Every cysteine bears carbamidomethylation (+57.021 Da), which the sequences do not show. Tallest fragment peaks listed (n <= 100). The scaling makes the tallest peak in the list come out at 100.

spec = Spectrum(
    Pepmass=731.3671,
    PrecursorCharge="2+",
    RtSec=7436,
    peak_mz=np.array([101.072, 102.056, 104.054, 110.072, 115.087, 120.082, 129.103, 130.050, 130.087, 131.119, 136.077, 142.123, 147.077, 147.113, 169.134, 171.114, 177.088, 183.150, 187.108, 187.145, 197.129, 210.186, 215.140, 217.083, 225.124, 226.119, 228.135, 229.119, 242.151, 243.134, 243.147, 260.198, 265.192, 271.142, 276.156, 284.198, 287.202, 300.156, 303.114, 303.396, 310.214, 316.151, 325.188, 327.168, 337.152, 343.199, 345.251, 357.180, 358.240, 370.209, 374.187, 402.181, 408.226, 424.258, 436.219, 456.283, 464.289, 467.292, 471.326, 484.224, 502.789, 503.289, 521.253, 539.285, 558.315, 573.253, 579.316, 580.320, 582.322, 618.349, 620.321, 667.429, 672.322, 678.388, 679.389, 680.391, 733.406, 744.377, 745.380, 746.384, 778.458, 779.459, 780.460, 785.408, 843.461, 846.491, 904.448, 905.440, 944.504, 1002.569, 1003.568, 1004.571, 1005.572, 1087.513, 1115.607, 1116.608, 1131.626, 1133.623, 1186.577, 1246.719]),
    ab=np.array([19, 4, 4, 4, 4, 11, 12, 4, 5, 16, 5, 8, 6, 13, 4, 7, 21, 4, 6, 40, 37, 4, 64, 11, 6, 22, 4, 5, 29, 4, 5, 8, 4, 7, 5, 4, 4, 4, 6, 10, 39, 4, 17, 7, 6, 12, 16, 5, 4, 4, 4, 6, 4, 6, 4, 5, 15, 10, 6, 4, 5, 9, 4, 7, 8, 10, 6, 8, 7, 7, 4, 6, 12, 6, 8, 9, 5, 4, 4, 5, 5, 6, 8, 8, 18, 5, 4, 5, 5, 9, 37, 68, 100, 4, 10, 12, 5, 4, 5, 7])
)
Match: TDVQEVIMGNVVSA
Certainty: 0.75
Precursor neutral mass: 1460.720 Da
Annotated peaks: y2 = 177.088, imm Q = 101.072, b6 = 672.322, b2 = 217.083, b5 = 573.253, b7 = 785.408, b11 = 1186.577, y3 = 276.156, b3 = 316.151, imm E = 102.056, imm M = 104.054, b10 = 1087.513

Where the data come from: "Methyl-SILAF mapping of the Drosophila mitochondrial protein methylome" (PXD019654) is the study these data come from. The specimen is from Drosophila melanogaster. The proteins underwent trypsin digestion. Fragment ions were generated by HCD.